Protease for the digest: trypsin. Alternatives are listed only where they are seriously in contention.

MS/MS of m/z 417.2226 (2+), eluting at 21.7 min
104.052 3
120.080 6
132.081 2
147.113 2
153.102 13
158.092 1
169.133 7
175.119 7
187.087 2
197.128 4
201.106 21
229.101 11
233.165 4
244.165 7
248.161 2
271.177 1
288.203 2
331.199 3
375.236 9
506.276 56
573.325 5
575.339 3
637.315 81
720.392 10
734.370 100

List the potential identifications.
VPMMSLR - 99%

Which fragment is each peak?
  175.119 y1 +R
  288.203 y2 +L
  375.236 y3 +S
  506.276 y4 +M
  637.315 y5 +M
  734.370 y6 +P
  197.128 b2 +VP
  158.092 y1-NH3
  271.177 y2-NH3
  169.133 a2
  201.106 internal PM-CO
  229.101 internal PM
  104.052 imm(M)